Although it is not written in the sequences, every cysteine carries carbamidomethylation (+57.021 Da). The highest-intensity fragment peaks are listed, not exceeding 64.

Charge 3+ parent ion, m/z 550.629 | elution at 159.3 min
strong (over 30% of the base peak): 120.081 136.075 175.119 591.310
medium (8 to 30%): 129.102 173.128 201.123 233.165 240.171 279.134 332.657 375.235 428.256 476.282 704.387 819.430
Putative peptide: FLLQSLEDLDTSLR
Estimated probability: 90%
Formula: C73H120N18O25; Intensity explained: 71%; Backbone bonds with an ion: 5 of 13; Neutral mass: 1648.865 Da; Order taken from the database: F1-D8, S12-L13
Peaks accounted for: 175.119 -> y1 +R | 375.235 -> y3 +SL | 476.282 -> y4 +T | 591.310 -> y5 +D | 704.387 -> y6 +L | 233.165 -> a2 | 173.128 -> SL-CO internal | 201.123 -> SL internal | 120.081 -> immonium F

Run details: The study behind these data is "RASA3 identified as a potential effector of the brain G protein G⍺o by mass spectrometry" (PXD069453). The material is from Mus musculus. Sample conditions: material: whole brain lysate immunoprecipitate; treatment: control IgG IP; extract: gel plug in-gel tryptic digest. The sample was digested using trypsin. Data acquired on Q Exactive Plus.